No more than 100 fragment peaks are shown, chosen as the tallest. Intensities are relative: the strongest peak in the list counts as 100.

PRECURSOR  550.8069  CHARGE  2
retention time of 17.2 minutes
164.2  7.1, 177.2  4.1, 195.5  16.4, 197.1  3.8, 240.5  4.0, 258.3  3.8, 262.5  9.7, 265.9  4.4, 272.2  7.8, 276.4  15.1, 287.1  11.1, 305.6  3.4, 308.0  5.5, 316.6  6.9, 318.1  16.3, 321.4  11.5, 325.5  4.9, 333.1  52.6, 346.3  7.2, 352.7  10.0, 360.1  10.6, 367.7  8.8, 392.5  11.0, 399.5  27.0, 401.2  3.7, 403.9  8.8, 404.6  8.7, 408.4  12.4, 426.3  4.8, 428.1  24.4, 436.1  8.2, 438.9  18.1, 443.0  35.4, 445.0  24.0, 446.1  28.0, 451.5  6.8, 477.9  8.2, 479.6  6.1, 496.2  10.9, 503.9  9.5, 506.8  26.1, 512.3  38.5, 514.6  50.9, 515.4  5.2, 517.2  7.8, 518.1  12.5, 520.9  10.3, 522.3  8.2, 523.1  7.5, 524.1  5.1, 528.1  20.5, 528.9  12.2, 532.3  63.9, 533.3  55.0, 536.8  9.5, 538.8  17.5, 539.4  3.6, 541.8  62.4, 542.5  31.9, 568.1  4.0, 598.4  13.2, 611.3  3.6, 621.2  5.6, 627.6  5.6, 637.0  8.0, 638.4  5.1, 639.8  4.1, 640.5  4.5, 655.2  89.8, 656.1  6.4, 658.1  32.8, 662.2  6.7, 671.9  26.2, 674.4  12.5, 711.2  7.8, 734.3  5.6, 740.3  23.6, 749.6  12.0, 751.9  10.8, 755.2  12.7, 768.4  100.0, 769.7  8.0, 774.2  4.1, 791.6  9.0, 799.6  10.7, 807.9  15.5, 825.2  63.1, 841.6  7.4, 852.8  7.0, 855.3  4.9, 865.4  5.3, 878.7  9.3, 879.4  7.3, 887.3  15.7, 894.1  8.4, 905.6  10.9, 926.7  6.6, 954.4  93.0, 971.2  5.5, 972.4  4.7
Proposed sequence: GRNDLVIGEK [secure]
Molecular formula: C46H81N15O16 | Theoretical neutral mass: 1099.5986 Da | Matched intensity: 40% | Backbone bonds with an ion: 7 of 9 | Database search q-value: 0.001 | Order not fixed by the main ion series: N3-D4, L5-V6
Marked peaks: 333.1 is y(3), 428.1 is y(4)-H2O, 443.0 is b(4), 446.1 is y(4), 522.3 is y(9)++, 541.8 is precursor-H2O++, 542.5 is precursor-NH3++, 655.2 is b(6), 656.1 is b(6) M+1, 658.1 is y(6), 768.4 is b(7), 825.2 is b(8), 887.3 is y(8), 954.4 is b(9)

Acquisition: The biological material was derived from Trichococcus patagoniensis. Sample conditions: strain: DSM 18806T; material: cells; treatment: growth at 30 °C; extract: French press lysate, in-gel tryptic digest; fraction: gel slice c. Digestion of the proteins employed trypsin. The mass spectrometer used was LTQ Orbitrap, with CID as the fragmentation method. Fragments were measured at unit resolution, so match them within 0.5 m/z.